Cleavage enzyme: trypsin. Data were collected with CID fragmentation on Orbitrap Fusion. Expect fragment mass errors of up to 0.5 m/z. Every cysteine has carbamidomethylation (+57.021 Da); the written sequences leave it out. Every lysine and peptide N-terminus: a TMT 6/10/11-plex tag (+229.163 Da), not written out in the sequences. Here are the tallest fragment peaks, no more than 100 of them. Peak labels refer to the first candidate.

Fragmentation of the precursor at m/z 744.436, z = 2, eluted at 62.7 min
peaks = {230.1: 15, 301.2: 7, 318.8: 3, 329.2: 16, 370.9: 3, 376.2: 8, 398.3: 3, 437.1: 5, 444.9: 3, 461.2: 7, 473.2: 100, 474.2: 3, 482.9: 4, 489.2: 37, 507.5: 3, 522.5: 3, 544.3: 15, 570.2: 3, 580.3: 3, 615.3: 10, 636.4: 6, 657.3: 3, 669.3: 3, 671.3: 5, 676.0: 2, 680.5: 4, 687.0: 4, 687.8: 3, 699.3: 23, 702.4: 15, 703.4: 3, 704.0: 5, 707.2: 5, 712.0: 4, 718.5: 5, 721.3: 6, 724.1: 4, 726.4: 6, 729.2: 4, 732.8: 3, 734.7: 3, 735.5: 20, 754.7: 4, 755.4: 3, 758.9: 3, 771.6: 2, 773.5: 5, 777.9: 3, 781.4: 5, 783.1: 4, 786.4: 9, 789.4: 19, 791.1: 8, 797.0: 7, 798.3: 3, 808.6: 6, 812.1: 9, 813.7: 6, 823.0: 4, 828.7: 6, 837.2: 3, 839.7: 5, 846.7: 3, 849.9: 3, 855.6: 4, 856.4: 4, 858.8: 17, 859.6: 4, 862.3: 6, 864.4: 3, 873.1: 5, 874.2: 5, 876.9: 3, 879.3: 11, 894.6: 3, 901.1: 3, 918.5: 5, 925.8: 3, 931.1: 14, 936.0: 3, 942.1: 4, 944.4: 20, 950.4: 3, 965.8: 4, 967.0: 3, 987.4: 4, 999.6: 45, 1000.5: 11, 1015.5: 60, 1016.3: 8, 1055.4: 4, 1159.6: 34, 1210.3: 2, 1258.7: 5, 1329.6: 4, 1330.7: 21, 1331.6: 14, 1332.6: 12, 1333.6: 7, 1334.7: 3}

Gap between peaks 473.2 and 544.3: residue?
The match is alanine (A): gap 71.1, residue mass 71.0.

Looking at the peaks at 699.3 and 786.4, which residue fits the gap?
The distance between the peaks is 87.1, which fits the residue mass of serine (S), 87.0.

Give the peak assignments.
376.2 [y1], 473.2 [y2], 544.3 [y3], 615.3 [y4], 702.4 [y5], 789.4 [y6], 999.6 [y8], 1159.6 [y9], 329.2 [b1], 489.2 [b2], 699.3 [b4], 786.4 [b5], 944.4 [b7], 1015.5 [b8], 301.2 [a1], 461.2 [a2], 671.3 [a4], 735.5 [parent-H2O++], 474.2 [y2 isotope], 703.4 [y5 isotope], 1000.5 [y8 isotope], 1016.3 [b8 isotope]

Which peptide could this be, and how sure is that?
VCPISSAAPK
How sure: 99%